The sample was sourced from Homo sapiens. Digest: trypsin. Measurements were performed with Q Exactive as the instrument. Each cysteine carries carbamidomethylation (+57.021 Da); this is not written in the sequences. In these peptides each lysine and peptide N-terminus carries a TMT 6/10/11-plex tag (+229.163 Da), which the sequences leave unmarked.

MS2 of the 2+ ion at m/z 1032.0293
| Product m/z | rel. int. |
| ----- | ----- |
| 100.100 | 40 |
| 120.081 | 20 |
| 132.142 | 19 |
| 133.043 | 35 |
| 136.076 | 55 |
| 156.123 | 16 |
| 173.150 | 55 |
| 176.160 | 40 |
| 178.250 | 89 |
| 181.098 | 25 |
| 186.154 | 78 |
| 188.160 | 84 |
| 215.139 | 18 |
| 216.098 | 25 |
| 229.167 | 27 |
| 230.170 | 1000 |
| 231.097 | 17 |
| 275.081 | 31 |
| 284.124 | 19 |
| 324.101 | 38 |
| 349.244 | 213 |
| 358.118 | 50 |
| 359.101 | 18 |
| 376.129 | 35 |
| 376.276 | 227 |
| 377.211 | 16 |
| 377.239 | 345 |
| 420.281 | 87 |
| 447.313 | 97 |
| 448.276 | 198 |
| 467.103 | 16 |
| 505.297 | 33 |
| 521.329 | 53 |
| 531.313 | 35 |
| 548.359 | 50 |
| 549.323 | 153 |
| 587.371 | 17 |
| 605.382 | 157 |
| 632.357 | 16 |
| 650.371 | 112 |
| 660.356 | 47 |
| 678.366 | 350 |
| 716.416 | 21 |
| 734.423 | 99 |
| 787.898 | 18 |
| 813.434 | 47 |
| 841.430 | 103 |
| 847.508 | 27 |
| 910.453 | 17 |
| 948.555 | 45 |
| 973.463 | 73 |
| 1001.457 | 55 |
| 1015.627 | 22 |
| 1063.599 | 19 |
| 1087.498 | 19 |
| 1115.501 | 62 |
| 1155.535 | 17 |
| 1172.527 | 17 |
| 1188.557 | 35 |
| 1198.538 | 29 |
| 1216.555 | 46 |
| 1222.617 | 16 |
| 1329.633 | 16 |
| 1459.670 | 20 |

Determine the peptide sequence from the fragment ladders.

The precursor is at m/z 1032.0293, its charge is 2+, and its neutral mass is 2062.044 Da.

y series, C-terminal residue first, counted from water plus a proton (19.018):
y1 376.276: +357.258 = K(+229.16)
y2 447.313: +71.037 = A
y3 548.359: +101.046 = T
y4 605.382: +57.023 = G
y5 734.423: +129.041 = E
y6 847.508: +113.085 = L/I
y7 948.555: +101.047 = T
Mass difference, last y ion to MH+: 1114.50 = an unassigned stretch

b ladder, starting at 1.007 for a proton, read from the N-terminus:
b1 377.239: +376.232 = F with the terminal +229.16
b2 448.276: +71.037 = A
b3 549.323: +101.047 = T
b4 678.366: +129.043 = E
b5 841.430: +163.064 = Y
b6 1001.457: +160.027 = C(+57.02)
b7 1115.501: +114.044 = N
b8 1216.555: +101.054 = T
b9 1329.633: +113.078 = L/I

The match is FATEYCNTIEGTAK (calculated mass 2062.045 Da). Caveat: nothing in these steps tells L from I.

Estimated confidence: 0.99
Marked peaks:
ion	m/z
immonium F	120.081
immonium C(cam)	133.043
immonium Y	136.076
TI internal	215.139
NT internal	216.098
intact tag	230.170
TE internal	231.097
CN internal	275.081
YC internal	324.101
a1	349.244
CNT-H2O internal	358.118
CNT internal	376.129
y1	376.276
b1	377.239
a2	420.281
y2	447.313
b2	448.276
a3	521.329
b3-H2O	531.313
y3	548.359
b3	549.323
y4-H2O	587.371
y4	605.382
a4	650.371
b4-H2O	660.356
b4	678.366
y5-H2O	716.416
y5	734.423
a5	813.434
b5	841.430
y6	847.508
y7	948.555
a6	973.463
b6	1001.457
b7	1115.501
a8	1188.557
b8-H2O	1198.538
b8	1216.555
b9	1329.633